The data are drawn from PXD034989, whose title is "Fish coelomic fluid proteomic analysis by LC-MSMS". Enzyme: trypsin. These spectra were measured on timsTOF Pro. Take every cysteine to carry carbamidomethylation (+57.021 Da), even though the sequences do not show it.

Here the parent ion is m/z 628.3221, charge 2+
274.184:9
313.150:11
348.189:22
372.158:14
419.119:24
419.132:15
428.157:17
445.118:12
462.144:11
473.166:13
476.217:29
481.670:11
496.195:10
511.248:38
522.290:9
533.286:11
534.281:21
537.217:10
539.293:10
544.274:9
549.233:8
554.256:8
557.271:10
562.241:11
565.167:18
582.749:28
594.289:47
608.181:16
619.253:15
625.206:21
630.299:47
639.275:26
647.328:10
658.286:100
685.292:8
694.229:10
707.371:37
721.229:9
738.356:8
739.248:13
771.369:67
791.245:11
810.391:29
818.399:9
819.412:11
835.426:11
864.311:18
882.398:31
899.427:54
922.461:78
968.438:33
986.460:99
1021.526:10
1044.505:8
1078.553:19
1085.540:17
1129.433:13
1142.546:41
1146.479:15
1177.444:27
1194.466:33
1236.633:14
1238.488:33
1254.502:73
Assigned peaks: {"658.286": "y5", "986.460": "y8", "922.461": "y8-CH4SO", "771.369": "y6", "899.427": "y7", "594.289": "y5-CH4SO", "1142.546": "y10", "511.248": "y4", "707.371": "y6-CH4SO", "968.438": "y8-H2O", "882.398": "y7-NH3", "476.217": "internal-SQLM[+15.9949]", "348.189": "y3", "1078.553": "y10-CH4SO", "1085.540": "y9", "835.426": "y7-CH4SO", "1021.526": "y9-CH4SO"}
Best hit: IGVSQLM[+15.9949]YSNK
Reliability: very strong, 99%
PTMs: oxidation on M7 | Molecular formula: C54H90N14O18S | Calculated monoisotopic mass: 1254.6278 Da | Error: +1.5 ppm | Share of listed intensity explained: 48% | Backbone bonds with an ion: 8 of 10